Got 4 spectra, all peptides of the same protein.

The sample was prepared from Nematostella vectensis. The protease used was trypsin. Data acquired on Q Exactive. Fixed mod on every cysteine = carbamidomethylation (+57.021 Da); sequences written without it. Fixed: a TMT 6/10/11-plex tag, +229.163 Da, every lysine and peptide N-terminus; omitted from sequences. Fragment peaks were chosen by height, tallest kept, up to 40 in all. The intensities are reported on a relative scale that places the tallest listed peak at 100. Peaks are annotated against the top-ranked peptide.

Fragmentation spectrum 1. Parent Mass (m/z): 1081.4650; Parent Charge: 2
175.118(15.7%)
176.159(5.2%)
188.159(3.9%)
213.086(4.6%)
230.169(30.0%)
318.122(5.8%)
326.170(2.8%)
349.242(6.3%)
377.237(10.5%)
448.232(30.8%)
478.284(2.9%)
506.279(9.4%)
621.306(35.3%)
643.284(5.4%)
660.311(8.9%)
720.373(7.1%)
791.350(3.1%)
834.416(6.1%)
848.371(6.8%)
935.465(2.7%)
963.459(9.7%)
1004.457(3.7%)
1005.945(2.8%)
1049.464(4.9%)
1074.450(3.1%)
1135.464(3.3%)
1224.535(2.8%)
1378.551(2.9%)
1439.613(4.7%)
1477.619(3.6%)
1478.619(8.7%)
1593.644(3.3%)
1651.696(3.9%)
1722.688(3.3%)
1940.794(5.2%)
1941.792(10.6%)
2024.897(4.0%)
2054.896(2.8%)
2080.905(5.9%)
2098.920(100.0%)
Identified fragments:
m/z 175.118: y1+
m/z 213.086: internal PD
m/z 230.169: intact tag
m/z 318.122: y2-NH3+
m/z 326.170: internal PDL
m/z 349.242: a1+
m/z 377.237: b1+
m/z 448.232: y3+
m/z 478.284: a2+
m/z 506.279: b2+
m/z 621.306: b3+
m/z 643.284: y5-NH3+
m/z 660.311: y5+
m/z 720.373: b4+
m/z 791.350: y6+
m/z 834.416: b5+
m/z 935.465: a6+
m/z 963.459: b6+
m/z 1049.464: precursor-CH4SO++
m/z 1135.464: y9-CH4SO+
m/z 1224.535: b8+
m/z 1378.551: y11-CH4SO+
m/z 1477.619: y12-CH4SO+
Leading candidate: FEDVNECTM(ox)MPDLCR
Confidence in the match: fairly confident, 95%

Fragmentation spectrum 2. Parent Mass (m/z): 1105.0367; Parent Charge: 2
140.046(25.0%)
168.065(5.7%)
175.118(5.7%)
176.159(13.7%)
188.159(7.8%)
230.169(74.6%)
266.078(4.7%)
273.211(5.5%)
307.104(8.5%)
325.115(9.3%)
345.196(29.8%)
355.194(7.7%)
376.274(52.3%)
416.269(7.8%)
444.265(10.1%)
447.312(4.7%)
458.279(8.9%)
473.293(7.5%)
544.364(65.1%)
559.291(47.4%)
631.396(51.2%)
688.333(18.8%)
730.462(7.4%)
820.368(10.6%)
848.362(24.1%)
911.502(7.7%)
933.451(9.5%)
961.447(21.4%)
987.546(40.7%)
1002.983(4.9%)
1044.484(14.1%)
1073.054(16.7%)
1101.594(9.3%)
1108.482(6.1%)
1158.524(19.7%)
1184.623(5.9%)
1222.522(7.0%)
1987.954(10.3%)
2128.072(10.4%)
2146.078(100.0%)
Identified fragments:
m/z 230.169: intact tag
m/z 345.196: b1+
m/z 355.194: internal VSPA
m/z 376.274: y1+
m/z 416.269: a2+
m/z 444.265: b2+
m/z 447.312: y2+
m/z 544.364: y3+
m/z 559.291: b3+
m/z 631.396: y4+
m/z 688.333: b4+
m/z 730.462: y5+
m/z 820.368: a5+
m/z 848.362: b5+
m/z 933.451: a6+
m/z 961.447: b6+
m/z 987.546: y7+
m/z 1044.484: b7-CH4SO+
m/z 1101.594: y8+
m/z 1108.482: b7+
m/z 1158.524: b8-CH4SO+
m/z 1184.623: y9-CH4SO+
m/z 1222.522: b8+
Leading candidate: DVDECLM(ox)NPCVSPAK
Confidence in the match: confident, 99%

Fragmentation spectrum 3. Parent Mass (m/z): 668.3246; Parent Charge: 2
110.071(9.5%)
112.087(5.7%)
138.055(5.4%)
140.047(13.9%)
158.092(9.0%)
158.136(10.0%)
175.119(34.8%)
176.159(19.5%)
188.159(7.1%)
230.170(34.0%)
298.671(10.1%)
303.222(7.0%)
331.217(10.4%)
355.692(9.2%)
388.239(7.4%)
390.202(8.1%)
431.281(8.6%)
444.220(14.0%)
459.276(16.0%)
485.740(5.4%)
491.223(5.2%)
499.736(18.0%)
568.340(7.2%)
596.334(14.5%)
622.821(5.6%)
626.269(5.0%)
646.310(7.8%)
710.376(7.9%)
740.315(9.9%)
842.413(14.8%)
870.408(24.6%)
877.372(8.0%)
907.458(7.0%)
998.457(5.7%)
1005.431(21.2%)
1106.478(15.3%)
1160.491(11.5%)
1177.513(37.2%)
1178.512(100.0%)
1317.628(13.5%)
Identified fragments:
m/z 110.071: imm. H
m/z 112.087: imm. R-NH3
m/z 158.092: y1-NH3+
m/z 175.119: y1+
m/z 230.170: intact tag
m/z 298.671: b4++
m/z 303.222: a1+
m/z 331.217: b1+
m/z 355.692: b5++
m/z 388.239: b2+
m/z 431.281: a3+
m/z 459.276: b3+
m/z 491.223: b7-NH3++
m/z 499.736: b7++
m/z 568.340: a4+
m/z 596.334: b4+
m/z 626.269: y4+
m/z 710.376: b5+
m/z 740.315: y5+
m/z 842.413: a6+
m/z 870.408: b6+
m/z 877.372: y6+
m/z 998.457: b7+
m/z 1005.431: y8+
Leading candidate: TGAHNCQYR
Confidence in the match: confident, 99%

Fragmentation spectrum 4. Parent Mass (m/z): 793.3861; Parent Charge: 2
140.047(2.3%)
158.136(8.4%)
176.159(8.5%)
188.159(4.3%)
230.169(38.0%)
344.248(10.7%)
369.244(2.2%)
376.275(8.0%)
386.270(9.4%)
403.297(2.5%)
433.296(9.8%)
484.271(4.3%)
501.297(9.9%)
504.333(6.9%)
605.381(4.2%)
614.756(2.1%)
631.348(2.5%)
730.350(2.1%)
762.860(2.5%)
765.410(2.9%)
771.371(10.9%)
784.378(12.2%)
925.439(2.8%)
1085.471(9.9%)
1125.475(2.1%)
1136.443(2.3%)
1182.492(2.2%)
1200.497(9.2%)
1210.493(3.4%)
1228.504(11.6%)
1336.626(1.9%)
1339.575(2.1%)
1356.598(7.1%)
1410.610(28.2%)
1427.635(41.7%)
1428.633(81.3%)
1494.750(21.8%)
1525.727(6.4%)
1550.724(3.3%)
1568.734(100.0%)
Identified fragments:
m/z 230.169: intact tag
m/z 376.275: y1+
m/z 386.270: b1+
m/z 433.296: y2+
m/z 484.271: b2-NH3+
m/z 501.297: b2+
m/z 504.333: y3+
m/z 605.381: y4+
m/z 765.410: y5+
m/z 784.378: precursor-H2O++
m/z 925.439: y6+
m/z 1085.471: y7+
m/z 1136.443: b7-NH3+
m/z 1182.492: y8-H2O+
m/z 1200.497: y8+
m/z 1210.493: b8+
Leading candidate: RDCCCTAGK
Confidence in the match: confident, 99%

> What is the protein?
Uncharacterized protein (NEMVEDRAFT_v1g212, A7SBZ1).

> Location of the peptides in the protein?
DVDECLMNPCVSPAK (40-54), FEDVNECTMMPDLCR (362-376), RDCCCTAGK (598-606), TGAHNCQYR (715-723).

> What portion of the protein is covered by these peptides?
Coverage 7% (48/727 residues).